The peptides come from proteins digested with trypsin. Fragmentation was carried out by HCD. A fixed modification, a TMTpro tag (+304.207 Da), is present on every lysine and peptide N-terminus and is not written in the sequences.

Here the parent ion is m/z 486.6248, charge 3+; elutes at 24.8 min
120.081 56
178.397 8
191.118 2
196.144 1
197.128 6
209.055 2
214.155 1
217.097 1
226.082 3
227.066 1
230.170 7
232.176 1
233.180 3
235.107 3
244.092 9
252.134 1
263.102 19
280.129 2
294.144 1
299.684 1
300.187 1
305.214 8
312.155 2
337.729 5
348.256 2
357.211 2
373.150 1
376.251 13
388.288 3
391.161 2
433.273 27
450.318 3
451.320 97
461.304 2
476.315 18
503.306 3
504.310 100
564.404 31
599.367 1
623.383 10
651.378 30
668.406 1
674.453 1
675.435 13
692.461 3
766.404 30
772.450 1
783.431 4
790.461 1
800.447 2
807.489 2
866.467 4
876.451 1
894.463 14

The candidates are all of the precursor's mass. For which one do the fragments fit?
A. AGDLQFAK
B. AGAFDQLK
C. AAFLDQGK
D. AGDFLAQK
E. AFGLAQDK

Answer: B (AGAFDQLK). Tally of matched b and y ions: 3 for A, 10 for B, 2 for C, 3 for D and 2 for E.

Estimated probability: 99%
Peak labels: 451.32 y1 +K, 564.40 y2 +L, 692.46 y3 +Q, 807.49 y4 +D, 376.25 b1 +A, 433.27 b2 +G, 504.31 b3 +A, 651.38 b4 +F, 766.40 b5 +D, 894.46 b6 +Q, 674.45 y3-H2O, 675.44 y3-NH3, 790.46 y4-NH3, 876.45 b6-H2O, 348.26 a1, 476.32 a3, 623.38 a4, 866.47 a6, 235.11 internal FD-CO, 244.09 internal DQ, 263.10 internal FD, 391.16 internal FDQ, 120.08 immonium F, 305.21 whole tag